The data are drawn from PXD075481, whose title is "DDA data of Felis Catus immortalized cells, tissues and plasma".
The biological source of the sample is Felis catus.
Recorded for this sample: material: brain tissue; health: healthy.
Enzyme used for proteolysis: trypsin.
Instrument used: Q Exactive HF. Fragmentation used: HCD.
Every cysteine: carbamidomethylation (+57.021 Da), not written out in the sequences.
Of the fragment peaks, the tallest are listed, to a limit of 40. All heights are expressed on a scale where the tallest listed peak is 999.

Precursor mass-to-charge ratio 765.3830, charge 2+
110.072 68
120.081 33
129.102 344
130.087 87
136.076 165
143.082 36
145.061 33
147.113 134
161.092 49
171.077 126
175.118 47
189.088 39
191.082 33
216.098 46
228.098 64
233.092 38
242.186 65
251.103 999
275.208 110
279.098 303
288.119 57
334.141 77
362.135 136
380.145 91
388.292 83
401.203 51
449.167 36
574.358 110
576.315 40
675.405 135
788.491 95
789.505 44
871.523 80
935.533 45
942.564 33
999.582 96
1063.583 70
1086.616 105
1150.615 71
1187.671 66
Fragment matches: 147.113 y1 +K; 275.208 y2 +K; 388.292 y3 +L; 574.358 y5 +GE; 675.405 y6 +T; 788.491 y7 +L; 935.533 y8 +M[Oxidation]; 1063.583 y10 +GA; 1150.615 y11 +S; 279.098 b2 +DY; 380.145 b3 +T; 129.102 y1-H2O; 130.087 y1-NH3; 871.523 y8-CH4SO; 942.564 y9-CH4SO; 999.582 y10-CH4SO; 1086.616 y11-CH4SO; 1187.671 y12-CH4SO; 362.135 b3-H2O; 449.167 b4-H2O; 251.103 a2; 145.061 int SG; 161.092 int TS-CO; 171.077 int TS-H2O; 189.088 int TS; 216.098 int SGA; 242.186 int LK; 288.119 int TGE; 401.203 int LTGE; 136.076 Imm-Y
Candidate: DYTSGAM[Oxidation]LTGELKK
Reliability: near certain
Calculated mass: 1528.7443 Da; Intensity explained: 89%; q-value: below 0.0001; From protein: Tryptophan--tRNA ligase, cytoplasmic (WARS1, A0ABI7XNA1); Taxon: Felis catus; Observed mass: 1528.751 Da; Order not shown by the fragments: D1-Y2, G5-A6, G10-E11